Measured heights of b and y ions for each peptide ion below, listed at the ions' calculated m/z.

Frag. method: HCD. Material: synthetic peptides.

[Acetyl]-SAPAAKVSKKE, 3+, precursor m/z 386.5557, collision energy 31
<pre>
148.060/40 = y1
276.155/180 = y2
359.727/50 = y6(2+)
395.245/100 = y7(2+)
404.250/40 = y3
430.764/310 = y8(2+)
479.290/999 = y9(2+)
491.282/110 = y4
505.803/40 = b10(2+)
514.809/230 = y10(2+)
590.351/130 = y5
718.446/80 = y6
789.483/110 = y7
860.520/90 = y8
</pre>

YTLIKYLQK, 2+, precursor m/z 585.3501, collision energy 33
<pre>
147.113/679 = y1
265.118/569 = b2
275.171/280 = y2
378.202/110 = b3
388.255/270 = y3
396.753/120 = y6(2+)
453.295/310 = y7(2+)
491.286/110 = b4
503.818/440 = y8(2+)
551.319/719 = y4
619.381/80 = b5
679.414/999 = y5
782.445/150 = b6
792.498/929 = y6
895.529/110 = b7
905.582/759 = y7
1006.630/390 = y8
1023.587/80 = b8
</pre>

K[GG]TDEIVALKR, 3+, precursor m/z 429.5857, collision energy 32
<pre>
175.119/210 = y1
208.653/30 = y3(2+)
244.171/150 = y4(2+)
293.705/100 = y5(2+)
303.214/140 = y2
344.193/20 = b2
350.247/40 = y6(2+)
414.769/20 = y7(2+)
416.298/270 = y3
459.220/60 = b3
472.282/90 = y8(2+)
487.335/999 = y4
522.806/140 = y9(2+)
586.404/619 = y5
588.262/200 = b4
699.488/100 = y6
701.346/180 = b5
800.415/20 = b6
828.530/50 = y7
943.557/70 = y8
1044.605/70 = y9
</pre>

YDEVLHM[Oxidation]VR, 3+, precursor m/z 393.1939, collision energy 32
<pre>
175.119/340 = y1
274.187/230 = y2
279.098/170 = b2
279.644/639 = y4(2+)
336.187/450 = y5(2+)
385.721/170 = y6(2+)
408.140/50 = b3
421.223/460 = y3
450.242/60 = y7(2+)
507.755/170 = y8(2+)
558.282/999 = y4
671.366/619 = y5
770.434/190 = y6
</pre>

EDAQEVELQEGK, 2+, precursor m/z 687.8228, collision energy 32
<pre>
147.113/380 = y1
204.134/400 = y2
245.077/490 = b2
316.114/200 = b3
333.177/480 = y3
461.235/310 = y4
574.320/500 = y5
703.362/849 = y6
802.430/819 = y7
931.473/999 = y8
1059.532/140 = y9
1130.569/130 = y10
</pre>

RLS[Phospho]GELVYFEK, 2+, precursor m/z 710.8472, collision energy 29
<pre>
147.113/999 = y1
270.192/220 = b2
276.155/649 = y2
423.224/919 = y3
586.287/849 = y4
623.255/140 = b5
685.356/140 = y5
736.339/280 = b6
835.407/889 = b7
984.504/310 = y8
998.471/989 = b8
1145.539/240 = b9
1151.502/100 = y9
1274.582/390 = b10
</pre>

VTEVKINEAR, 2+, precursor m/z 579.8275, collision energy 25
<pre>
175.119/140 = y1
201.123/300 = b2
246.156/629 = y2
330.166/480 = b3
365.714/100 = y6(2+)
375.199/50 = y3
415.248/420 = y7(2+)
429.234/230 = b4
479.769/569 = y8(2+)
489.242/340 = y4
530.293/999 = y9(2+)
557.329/70 = b5
602.326/839 = y5
670.413/130 = b6
730.421/859 = y6
784.456/20 = b7
829.489/450 = y7
913.499/280 = b8
958.532/380 = y8
984.536/40 = b9
1059.579/30 = y9
</pre>

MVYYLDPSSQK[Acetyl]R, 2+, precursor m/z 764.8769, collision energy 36
<pre>
175.119/50 = y1
231.116/230 = b2
345.224/10 = y2
372.704/30 = y6(2+)
394.180/120 = b3
473.283/10 = y3
560.315/20 = y4
647.347/30 = y5
744.400/999 = y6
859.427/130 = y7
972.511/100 = y8
1135.574/70 = y9
1298.638/50 = y10
</pre>

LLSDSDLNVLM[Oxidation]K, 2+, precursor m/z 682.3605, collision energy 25
<pre>
147.113/50 = y1
227.175/490 = b2
294.148/90 = y2
314.207/80 = b3
407.232/140 = y3
429.234/40 = b4
506.301/50 = y4
516.266/20 = b5
569.276/90 = y10(2+)
620.344/110 = y5
625.818/90 = y11(2+)
631.293/40 = b6
733.428/80 = y6
744.377/20 = b7
848.455/90 = y7
858.420/10 = b8
935.487/150 = y8
957.489/40 = b9
1050.514/150 = y9
1070.573/10 = b10
1137.546/999 = y10
1250.630/40 = y11
</pre>

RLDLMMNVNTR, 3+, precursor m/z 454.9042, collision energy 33
<pre>
175.119/300 = y1
276.167/100 = y2
385.219/779 = b3
390.210/450 = y3
489.278/280 = y4
498.303/999 = b4
603.321/739 = y5
629.344/999 = b5
734.361/350 = y6
760.384/160 = b6
874.427/230 = b7
</pre>

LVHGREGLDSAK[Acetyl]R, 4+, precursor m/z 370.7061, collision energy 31
<pre>
173.116/40 = y2(2+)
175.119/310 = y1
208.634/40 = y3(2+)
213.160/50 = b2
252.150/20 = y4(2+)
345.224/999 = y2
350.219/70 = b3
375.206/150 = b7(2+)
416.262/300 = y3
423.222/70 = y11(3+)
431.748/70 = b8(2+)
489.262/160 = b9(2+)
503.294/140 = y4
532.778/40 = b10(2+)
565.799/80 = y10(2+)
618.321/30 = y5
749.405/50 = b7
977.516/40 = b9
</pre>